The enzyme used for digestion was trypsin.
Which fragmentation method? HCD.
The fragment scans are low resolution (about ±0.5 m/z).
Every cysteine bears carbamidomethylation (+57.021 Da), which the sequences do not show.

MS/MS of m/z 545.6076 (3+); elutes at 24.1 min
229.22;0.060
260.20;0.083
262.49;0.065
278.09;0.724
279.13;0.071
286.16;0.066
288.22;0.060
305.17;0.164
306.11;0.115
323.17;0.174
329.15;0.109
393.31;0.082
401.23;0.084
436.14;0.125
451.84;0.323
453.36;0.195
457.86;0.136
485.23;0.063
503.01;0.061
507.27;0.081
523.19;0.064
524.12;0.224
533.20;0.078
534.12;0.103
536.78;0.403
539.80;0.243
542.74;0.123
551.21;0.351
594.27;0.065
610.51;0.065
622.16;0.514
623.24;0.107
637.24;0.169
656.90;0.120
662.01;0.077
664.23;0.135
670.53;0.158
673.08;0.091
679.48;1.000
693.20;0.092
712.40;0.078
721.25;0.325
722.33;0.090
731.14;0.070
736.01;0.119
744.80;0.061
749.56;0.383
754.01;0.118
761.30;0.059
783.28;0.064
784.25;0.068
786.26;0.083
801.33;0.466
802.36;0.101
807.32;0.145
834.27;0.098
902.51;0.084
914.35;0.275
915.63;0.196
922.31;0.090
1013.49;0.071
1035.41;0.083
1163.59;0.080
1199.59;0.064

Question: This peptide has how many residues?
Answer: It has 14 residues.

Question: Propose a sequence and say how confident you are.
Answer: HGQLDAVIHRDDMK [0.99]

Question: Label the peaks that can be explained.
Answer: 278.09 y2; 323.17 b3; 401.23 y6 2+; 436.14 b4; 453.36 b12 3+; 457.86 y7 2+; 507.27 y8 2+; 523.19 a5; 533.20 b5-H2O; 534.12 b5-NH3; 539.80 precursor-H2O 3+; 542.74 y9 2+; 551.21 b5; 594.27 a6; 622.16 b6 or b11 2+; 656.90 y11 2+; 664.23 y5; 679.48 b12 2+; 721.25 b7 or y12 2+; 736.01 b13-H2O 2+; 744.80 b13 2+; 749.56 y13 2+; 783.28 y6-H2O; 784.25 y6-NH3; 801.33 y6; 802.36 y6 M+1; 834.27 b8; 914.35 y7; 1013.49 y8; 1199.59 y10

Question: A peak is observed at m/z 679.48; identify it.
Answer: The peak at m/z 679.48 comes from b12 2+, that is, the first 12 residues (HGQLDAVIHRDD), charge 2+.

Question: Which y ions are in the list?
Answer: y2, y5, y6, y7, y8, y9, y10, y11 and y13.